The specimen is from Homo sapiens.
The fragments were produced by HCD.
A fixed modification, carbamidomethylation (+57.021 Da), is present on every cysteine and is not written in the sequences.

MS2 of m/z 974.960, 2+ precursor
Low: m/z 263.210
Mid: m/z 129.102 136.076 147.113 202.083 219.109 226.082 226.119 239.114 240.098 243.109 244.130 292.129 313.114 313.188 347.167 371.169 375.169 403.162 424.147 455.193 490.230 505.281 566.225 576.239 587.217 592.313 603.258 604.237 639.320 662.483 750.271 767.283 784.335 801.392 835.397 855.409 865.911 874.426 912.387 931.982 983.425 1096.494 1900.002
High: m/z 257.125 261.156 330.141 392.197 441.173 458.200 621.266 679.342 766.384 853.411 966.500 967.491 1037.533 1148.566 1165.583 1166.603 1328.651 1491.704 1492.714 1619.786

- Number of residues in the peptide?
  Number of residues: 17.

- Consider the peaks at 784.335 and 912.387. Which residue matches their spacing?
  Measured gap 128.052 versus residue mass 128.059: a match to glutamine (Q).

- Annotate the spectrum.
  y1 147.113 | y2 261.156 | y3 392.197 | y4 505.281 | y5 592.313 | y6 679.342 | y7 766.384 | y8 853.411 | y9 966.500 | y10 1037.533 | y11 1165.583 | y12 1328.651 | y13 1491.704 | y14 1619.786 | y15++ 874.426 | b2 202.083 | b3 330.141 | b4 458.200 | b5 621.266 | b6 784.335 | b7 912.387 | b8 983.425 | b9 1096.494 | y1-H2O 129.102 | y2-NH3 244.130 | y3-NH3 375.169 | y8-H2O 835.397 | y11-NH3 1148.566 | y14-H2O++ 801.392 | y15-NH3++ 865.911 | b3-NH3 313.114 | b4-NH3 441.173 | b5-H2O 603.258 | b5-NH3 604.237 | int NQ 243.109 | int QQ 257.125 | int QY 292.129 | int QAL 313.188 | int NQQ 371.169 | int QYY 455.193 | immonium Y 136.076 | y13 M+1 1492.714

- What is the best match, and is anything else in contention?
  SNQQYYQALSSSSIMNK
Probability: 0.99

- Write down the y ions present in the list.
  y1, y2, y3, y4, y5, y6, y7, y8, y9, y10, y11, y12, y13, y14 and y15.

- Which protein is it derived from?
  Tropomodulin-1 (TMOD1, P28289), residues 142 to 158.

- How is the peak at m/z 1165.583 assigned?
  The signal at m/z 1165.583 is annotated y11: the last 11 residues (QALSSSSIMNK), charge 1+.

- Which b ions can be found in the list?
  b2, b3, b4, b5, b6, b7, b8 and b9.